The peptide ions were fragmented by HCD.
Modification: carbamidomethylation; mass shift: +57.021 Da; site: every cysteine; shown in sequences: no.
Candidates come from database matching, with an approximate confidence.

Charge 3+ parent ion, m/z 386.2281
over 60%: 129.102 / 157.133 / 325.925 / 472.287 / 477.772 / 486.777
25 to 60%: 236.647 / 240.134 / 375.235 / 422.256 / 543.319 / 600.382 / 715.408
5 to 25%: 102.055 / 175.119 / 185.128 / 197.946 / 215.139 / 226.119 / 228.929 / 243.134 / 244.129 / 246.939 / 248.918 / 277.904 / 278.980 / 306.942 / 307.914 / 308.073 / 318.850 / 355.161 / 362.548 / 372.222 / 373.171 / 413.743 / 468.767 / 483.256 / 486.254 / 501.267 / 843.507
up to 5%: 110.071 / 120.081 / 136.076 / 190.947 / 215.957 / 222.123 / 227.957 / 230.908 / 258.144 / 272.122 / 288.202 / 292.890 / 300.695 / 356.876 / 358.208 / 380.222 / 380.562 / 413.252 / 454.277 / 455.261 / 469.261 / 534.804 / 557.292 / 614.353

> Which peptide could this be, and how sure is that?
ALEKDKPSLR (confidence 99%)

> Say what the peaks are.
175.119 → y1 +R
288.202 → y2 +L
375.235 → y3 +S
472.287 → y4 +P
236.647 → y4²⁺
600.382 → y5 +K
300.695 → y5²⁺
715.408 → y6 +D
358.208 → y6²⁺
843.507 → y7 +K
422.256 → y7²⁺
486.777 → y8²⁺ +E
543.319 → y9²⁺ +L
362.548 → y9³⁺
185.128 → b2 +AL
557.292 → b5 +EKD
454.277 → y4-H2O
455.261 → y4-NH3
413.252 → y7-H2O²⁺
413.743 → y7-NH3²⁺
477.772 → y8-H2O²⁺
534.804 → y9-NH3²⁺
157.133 → a2
380.222 → precursor-H2O³⁺
215.139 → int LE-CO
240.134 → int EK-H2O
243.134 → int LE
244.129 → int KD
258.144 → int EK
355.161 → int EKD-H2O
372.222 → int KDK
373.171 → int EKD
486.254 → int LEKD
501.267 → int EKDK
102.055 → E immonium